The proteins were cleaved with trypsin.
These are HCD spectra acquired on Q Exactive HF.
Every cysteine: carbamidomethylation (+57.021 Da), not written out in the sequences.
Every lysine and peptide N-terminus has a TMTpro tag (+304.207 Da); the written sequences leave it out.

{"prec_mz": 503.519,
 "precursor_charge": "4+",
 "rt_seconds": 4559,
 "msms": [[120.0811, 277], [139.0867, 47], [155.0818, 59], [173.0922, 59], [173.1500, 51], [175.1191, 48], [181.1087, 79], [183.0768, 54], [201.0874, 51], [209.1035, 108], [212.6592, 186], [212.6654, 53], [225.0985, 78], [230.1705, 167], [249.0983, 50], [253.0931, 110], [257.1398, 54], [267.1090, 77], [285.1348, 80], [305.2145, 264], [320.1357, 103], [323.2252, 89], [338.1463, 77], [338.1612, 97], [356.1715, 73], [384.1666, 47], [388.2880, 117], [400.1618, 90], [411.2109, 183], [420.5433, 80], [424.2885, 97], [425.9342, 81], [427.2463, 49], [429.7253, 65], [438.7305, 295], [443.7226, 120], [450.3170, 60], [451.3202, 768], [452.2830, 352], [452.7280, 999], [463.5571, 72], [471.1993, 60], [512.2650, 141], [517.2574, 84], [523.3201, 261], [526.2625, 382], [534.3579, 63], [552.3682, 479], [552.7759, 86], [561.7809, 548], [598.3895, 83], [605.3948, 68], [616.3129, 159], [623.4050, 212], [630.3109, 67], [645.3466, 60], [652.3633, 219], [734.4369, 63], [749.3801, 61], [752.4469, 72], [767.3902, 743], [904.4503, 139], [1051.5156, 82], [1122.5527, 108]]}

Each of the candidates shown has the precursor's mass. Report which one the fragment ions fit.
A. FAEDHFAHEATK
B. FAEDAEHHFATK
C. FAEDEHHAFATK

The answer is A.

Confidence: 99%
Explained peaks: [(451.3202, "y1 +K"), (552.3682, "y2 +T"), (623.4050, "y3 +A"), (752.4469, "y4 +E"), (452.2830, "b1 +F"), (523.3201, "b2 +A"), (652.3633, "b3 +E"), (767.3902, "b4 +D"), (904.4503, "b5 +H"), (452.7280, "b5(2+)"), (1051.5156, "b6 +F"), (526.2625, "b6(2+)"), (1122.5527, "b7 +A"), (561.7809, "b7(2+)"), (630.3109, "b8(2+) +H"), (420.5433, "b8(3+)"), (463.5571, "b9(3+) +E"), (534.3579, "y2-H2O"), (605.3948, "y3-H2O"), (734.4369, "y4-H2O"), (749.3801, "b4-H2O"), (443.7226, "b5-H2O(2+)"), (517.2574, "b6-H2O(2+)"), (552.7759, "b7-H2O(2+)"), (424.2885, "a1"), (155.0818, "int AT-H2O"), (173.0922, "int AT"), (181.1087, "int AH-CO"), (183.0768, "int AE-H2O"), (201.0874, "int AE"), (209.1035, "int AH"), (225.0985, "int DH-CO"), (249.0983, "int HE-H2O"), (253.0931, "int DH"), (257.1398, "int HF-CO"), (267.1090, "int HE"), (285.1348, "int HF"), (320.1357, "int AHE-H2O"), (338.1463, "int AHE"), (356.1715, "int HFA"), (400.1618, "int DHF"), (471.1993, "int DHFA"), (120.0811, "imm. F"), (305.2145, "whole tag")]